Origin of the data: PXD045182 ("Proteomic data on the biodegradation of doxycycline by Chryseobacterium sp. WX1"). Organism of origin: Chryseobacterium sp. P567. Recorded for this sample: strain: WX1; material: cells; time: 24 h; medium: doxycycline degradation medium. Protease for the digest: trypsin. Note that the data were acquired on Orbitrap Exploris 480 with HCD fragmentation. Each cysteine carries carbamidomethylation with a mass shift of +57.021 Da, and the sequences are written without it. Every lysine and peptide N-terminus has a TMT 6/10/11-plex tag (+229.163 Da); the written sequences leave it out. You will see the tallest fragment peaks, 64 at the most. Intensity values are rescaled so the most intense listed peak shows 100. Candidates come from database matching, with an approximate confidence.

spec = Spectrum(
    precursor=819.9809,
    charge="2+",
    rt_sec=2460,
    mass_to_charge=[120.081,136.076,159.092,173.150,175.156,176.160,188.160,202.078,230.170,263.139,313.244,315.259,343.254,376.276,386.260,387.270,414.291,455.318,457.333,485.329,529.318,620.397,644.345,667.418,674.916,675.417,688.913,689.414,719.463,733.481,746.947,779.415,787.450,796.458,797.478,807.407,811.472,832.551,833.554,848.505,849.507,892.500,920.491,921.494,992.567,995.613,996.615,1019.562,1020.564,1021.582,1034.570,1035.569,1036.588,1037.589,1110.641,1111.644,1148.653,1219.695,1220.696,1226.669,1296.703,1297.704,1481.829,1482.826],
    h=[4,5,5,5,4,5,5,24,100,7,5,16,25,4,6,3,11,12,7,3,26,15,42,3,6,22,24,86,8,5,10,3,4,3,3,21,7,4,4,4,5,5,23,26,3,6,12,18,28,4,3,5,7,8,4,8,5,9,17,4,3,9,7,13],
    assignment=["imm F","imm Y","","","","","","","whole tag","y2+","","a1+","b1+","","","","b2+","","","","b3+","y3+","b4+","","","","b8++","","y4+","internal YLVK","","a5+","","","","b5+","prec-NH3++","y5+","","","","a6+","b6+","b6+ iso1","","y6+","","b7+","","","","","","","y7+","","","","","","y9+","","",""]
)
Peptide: LADDYLVKPF, 99%
Elemental formula: C73[13C]8H125N13[15N]2O20
Calculated monoisotopic mass: 1637.9434 Da
Mass error: +2.3 ppm
Intensity explained: 52%
Bond coverage: 8 of 9
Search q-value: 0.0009
Measured neutral mass: 1637.947 Da
Peptide ends: one end was not made by the enzyme
Residues the ladder does not order: P9-F10